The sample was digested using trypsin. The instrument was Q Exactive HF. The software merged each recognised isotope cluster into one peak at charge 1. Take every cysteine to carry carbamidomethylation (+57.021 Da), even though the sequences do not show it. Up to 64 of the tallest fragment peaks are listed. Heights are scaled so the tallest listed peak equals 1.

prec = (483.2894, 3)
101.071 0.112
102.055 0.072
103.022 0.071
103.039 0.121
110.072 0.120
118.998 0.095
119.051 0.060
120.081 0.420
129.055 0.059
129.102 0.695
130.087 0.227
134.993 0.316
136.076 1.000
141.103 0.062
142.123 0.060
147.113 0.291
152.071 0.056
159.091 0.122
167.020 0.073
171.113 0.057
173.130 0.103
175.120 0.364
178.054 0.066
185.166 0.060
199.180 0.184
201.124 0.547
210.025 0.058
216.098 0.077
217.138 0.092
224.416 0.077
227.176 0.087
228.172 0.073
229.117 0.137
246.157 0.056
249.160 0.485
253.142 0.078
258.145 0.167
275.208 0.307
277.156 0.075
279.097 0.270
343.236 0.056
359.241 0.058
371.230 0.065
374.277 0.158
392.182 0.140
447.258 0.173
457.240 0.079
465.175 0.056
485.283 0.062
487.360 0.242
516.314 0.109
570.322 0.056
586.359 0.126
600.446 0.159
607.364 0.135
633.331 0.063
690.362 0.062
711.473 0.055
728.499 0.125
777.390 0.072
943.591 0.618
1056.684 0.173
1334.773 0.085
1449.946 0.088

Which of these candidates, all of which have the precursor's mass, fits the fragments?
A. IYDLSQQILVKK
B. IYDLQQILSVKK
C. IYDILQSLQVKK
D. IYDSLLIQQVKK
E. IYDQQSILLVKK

Selected: A, IYDLSQQILVKK. How many b and y ions does each candidate match? 12 for A, 10 for B, 9 for C, 8 for D and 10 for E.

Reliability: confident
Fragment ions: 101.071 immonium Q; 129.102 y(1)-18; 130.087 y(1)-17; 136.076 immonium Y; 147.113 y(1); 173.130 int. LS-28; 199.180 int. IL-28; 201.124 int. LS; 216.098 int. SQ; 227.176 int. IL; 228.172 int. VK; 229.117 int. DL; 249.160 a(2); 275.208 y(2); 277.156 b(2); 279.097 int. YD; 374.277 y(3); 392.182 b(3); 457.240 int. LSQQ; 487.360 y(4); 586.359 y(10)^2; 600.446 y(5); 711.473 y(6)-17; 728.499 y(6); 943.591 y(8); 1056.684 y(9); 1334.773 y(11)